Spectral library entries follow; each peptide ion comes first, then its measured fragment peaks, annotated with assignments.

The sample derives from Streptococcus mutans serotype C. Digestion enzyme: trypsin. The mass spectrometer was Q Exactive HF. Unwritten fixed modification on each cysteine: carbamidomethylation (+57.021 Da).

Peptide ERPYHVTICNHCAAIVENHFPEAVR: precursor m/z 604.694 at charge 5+
215.103 2
215.702 10
215.731 4
215.948 3
215.967 2
223.107 26
229.118 2 int. VE
251.103 8
269.124 2 b2-NH3
286.163 6 y5^2
298.139 3 int. PEA
303.112 3 int. CAA
303.645 3
319.164 8
328.168 25
342.166 22 b5^2
345.224 11 y3
366.128 41
391.699 6 b6^2
397.207 3 int. PEAV
428.228 3 y7^2
433.220 6 b7-H2O^2
437.204 11
442.223 2 b7^2
460.558 3
465.198 15
474.264 3 y4
479.215 2
502.235 2
514.237 3
518.272 6 a4
533.269 10
546.266 15 b4
546.915 2 b13^3
547.263 7
553.308 2 y5-H2O
554.298 2 y5-NH3
566.328 16
570.596 2 b14^3
570.927 6
571.320 100 y5
578.279 5
612.321 3
630.327 87
655.323 2
683.326 19 b5
704.835 3
718.386 29 y6
743.409 18
782.389 2 b6
820.372 2
842.469 2
855.383 13 b14^2
893.487 2
898.419 3
911.924 11 b15^2
928.374 2
957.500 8
961.961 3
969.476 3 y8
981.467 3
1025.988 2 b17^2
1098.529 5 y9
1197.586 3 y10
Posterior probability: 0.99